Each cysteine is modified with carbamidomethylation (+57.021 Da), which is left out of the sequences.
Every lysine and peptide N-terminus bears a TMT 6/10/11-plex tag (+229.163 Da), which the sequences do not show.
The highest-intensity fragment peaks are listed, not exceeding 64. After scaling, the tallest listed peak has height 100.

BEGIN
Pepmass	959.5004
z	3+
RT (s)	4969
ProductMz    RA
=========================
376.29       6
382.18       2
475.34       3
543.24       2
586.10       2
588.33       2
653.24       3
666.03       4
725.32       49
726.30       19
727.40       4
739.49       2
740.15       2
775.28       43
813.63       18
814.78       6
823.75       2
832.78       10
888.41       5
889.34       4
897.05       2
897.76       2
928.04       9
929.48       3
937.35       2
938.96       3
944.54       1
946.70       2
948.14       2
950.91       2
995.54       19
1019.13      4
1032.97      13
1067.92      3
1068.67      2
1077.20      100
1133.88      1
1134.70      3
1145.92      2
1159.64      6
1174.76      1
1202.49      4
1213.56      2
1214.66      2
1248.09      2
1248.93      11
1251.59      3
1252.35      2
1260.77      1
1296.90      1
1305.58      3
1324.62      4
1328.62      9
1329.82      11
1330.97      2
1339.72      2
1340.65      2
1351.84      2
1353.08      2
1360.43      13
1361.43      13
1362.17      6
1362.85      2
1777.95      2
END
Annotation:
ion	m/z
y1	376.29
y2	475.34
y5	813.63
y6^2	586.10
y7^2	666.03
y9^2	775.28
y10^2	832.78
y12^2	946.70
y13^2	995.54
b4	725.32
b5	888.41
b8	1213.56
b9	1328.62
b13^2	1032.97
b4 isotope	726.30
y5 isotope	814.78
b5 isotope	889.34
Assignment: NPM[+15.9949]DYPVEDAFCKPQLVK and a sodium ion in place of a proton (+21.982 Da), position not fixed by the fragments, probability 75% / NP[+15.9949]MDYPVEDAFCKPQLVK + a sodium ion in place of a proton (+21.982 Da) (site open), probability 15%
These differ only in where the modification sits.
Protein: Retinoic acid-induced protein 3 (GPRC5A, Q8NFJ5)
Protein's organism: Homo sapiens

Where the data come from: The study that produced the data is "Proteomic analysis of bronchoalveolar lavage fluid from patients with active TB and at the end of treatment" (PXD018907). Sample source (organism): Homo sapiens. Exploratory study of the host proteome in bronchoalveolar lavage fluid supernatant from tuberculosis patients, comparing active pretreatment TB cases with clinically cured patients at the end of standard 6-month therapy (one of whom later relapsed). All ten patient samples were multiplexed in a single TMT 10-plex set and fractionated into 10 fractions before LC-MS. Experimental condition: material: bronchoalveolar lavage fluid supernatant; mixed groups: active TB pretreatment and end of treatment in one TMT set; extract: albumin and IgG depleted, C18 StageTip fractionated peptides; fraction: fraction 6. The protein sample was treated with trypsin for digestion. The spectra come from Orbitrap Fusion Lumos, and fragmentation was by CID. Expect fragment mass errors of up to 0.5 m/z.